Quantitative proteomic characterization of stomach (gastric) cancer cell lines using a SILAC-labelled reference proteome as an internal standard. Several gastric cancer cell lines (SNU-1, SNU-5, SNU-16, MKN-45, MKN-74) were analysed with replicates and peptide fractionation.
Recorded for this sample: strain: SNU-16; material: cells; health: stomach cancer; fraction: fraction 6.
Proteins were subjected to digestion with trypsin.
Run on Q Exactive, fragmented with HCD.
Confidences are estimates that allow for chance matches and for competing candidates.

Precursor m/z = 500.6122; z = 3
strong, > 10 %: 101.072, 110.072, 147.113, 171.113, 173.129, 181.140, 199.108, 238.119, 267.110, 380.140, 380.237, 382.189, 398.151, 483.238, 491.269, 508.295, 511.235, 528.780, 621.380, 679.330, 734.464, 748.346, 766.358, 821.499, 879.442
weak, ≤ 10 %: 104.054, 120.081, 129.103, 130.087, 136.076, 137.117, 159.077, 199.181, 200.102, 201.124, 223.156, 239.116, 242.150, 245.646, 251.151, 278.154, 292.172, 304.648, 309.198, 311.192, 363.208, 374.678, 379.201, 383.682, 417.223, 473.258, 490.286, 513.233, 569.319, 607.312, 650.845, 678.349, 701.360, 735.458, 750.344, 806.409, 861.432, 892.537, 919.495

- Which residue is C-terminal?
  Residue: arginine (R).

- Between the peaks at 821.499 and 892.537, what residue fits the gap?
  It works out to 71.038, which fits alanine (A) (residue mass 71.037).

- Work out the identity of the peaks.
  181.14 y(1), 309.20 y(2), 380.24 y(3), 508.30 y(4), 621.38 y(5), 311.19 y(5)++, 734.46 y(6), 821.50 y(7), 892.54 y(8), 267.11 b(2), 398.15 b(3), 511.24 b(4), 304.65 b(5)++, 679.33 b(6), 766.36 b(7), 383.68 b(7)++, 879.44 b(8), 292.17 y(2)-NH3, 363.21 y(3)-NH3, 490.29 y(4)-H2O, 491.27 y(4)-NH3, 380.14 b(3)-H2O, 748.35 b(7)-H2O, 374.68 b(7)-H2O++, 861.43 b(8)-H2O, 239.12 a(2), 483.24 a(4), 159.08 int. AS, 173.13 int. SL-CO, 200.10 int. QA, 201.12 int. SL, 242.15 int. IQ, 101.07 imm(Q), 104.05 imm(M), 110.07 imm(H)

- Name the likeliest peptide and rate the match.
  {"HEMLPASLIQAQR(+6.02)": "very high, 99%"}

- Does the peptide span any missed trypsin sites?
  Zero.